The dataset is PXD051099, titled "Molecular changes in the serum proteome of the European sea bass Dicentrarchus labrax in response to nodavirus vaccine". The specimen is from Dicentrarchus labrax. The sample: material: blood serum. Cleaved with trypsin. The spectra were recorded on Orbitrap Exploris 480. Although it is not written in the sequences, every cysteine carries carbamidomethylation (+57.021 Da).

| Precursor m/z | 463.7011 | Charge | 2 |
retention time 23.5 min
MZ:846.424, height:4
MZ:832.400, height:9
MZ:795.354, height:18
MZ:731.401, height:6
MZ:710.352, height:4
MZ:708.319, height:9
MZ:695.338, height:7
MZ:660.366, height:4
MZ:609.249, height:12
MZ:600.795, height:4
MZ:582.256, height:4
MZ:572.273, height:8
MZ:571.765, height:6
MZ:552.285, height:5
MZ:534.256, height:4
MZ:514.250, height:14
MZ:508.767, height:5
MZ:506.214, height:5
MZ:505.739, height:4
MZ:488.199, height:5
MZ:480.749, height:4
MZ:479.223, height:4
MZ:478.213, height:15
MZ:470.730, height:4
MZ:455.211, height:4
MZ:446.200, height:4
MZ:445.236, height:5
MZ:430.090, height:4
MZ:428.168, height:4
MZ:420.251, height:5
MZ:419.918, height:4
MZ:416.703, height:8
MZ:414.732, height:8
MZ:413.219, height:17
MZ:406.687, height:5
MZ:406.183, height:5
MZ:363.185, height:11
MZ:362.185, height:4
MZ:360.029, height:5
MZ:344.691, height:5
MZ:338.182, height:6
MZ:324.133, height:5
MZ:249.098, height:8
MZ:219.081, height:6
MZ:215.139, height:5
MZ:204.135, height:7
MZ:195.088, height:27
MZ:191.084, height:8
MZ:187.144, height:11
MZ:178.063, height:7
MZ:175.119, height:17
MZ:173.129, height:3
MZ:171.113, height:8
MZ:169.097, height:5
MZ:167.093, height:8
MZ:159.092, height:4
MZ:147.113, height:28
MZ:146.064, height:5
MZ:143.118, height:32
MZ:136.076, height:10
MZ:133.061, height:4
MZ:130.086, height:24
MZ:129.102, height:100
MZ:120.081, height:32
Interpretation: MSVMN[+0.9840]SEK
ID confidence: near certain
Modified residues: deamidation on N5
Theoretical neutral mass: 925.3885 Da
Precursor error: -0.9 ppm
Matched intensity: 37%
Taxon: Dicentrarchus labrax
Residues the ladder does not order: S6-E7
Annotation:
| m/z | ion |
|---|---|
| 147.113 | y1 |
| 363.185 | y3 |
| 478.213 | y4 |
| 609.249 | y5 |
| 708.319 | y6 |
| 795.354 | y7 |
| 219.081 | b2 |
| 129.102 | y1-H2O |
| 130.086 | y1-NH3 |
| 191.084 | a2 |